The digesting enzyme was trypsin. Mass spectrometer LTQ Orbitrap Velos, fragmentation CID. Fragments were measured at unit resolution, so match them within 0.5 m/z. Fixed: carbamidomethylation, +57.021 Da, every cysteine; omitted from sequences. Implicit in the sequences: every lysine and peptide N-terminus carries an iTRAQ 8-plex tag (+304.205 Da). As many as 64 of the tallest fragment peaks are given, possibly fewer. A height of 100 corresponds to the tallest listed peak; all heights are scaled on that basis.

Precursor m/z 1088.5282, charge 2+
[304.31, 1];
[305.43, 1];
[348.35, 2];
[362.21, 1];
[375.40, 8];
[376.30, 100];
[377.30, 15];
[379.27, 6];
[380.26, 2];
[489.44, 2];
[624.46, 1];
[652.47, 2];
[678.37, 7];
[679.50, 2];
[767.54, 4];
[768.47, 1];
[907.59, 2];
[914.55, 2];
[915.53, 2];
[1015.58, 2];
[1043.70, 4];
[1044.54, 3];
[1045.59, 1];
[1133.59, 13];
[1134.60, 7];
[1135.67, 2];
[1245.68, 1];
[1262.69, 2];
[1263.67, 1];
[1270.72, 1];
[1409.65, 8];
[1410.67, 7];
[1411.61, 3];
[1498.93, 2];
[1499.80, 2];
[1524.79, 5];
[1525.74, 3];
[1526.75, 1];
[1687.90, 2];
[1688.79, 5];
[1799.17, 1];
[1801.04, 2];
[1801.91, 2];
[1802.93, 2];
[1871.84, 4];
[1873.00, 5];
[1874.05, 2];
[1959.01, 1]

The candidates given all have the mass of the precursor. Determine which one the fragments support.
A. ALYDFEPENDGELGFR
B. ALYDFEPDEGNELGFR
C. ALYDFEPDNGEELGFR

It is A, ALYDFEPENDGELGFR. The b and y ion matches total 16 for A, 13 for B and 13 for C.

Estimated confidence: 99%
Annotated peaks: 304.31 (y2-H2O); 348.35 (a1); 376.30 (b1); 377.30 (b1 13C); 379.27 (y3); 380.26 (y3 13C); 489.44 (b2); 624.46 (a3); 652.47 (b3); 678.37 (y6); 679.50 (y6 13C); 767.54 (b4); 768.47 (b4 13C); 907.59 (y8); 914.55 (b5); 1015.58 (a6); 1043.70 (b6); 1133.59 (y10); 1134.60 (y10 13C); 1262.69 (y11); 1263.67 (y11 13C); 1409.65 (y12); 1410.67 (y12 13C); 1524.79 (y13); 1525.74 (y13 13C); 1687.90 (y14)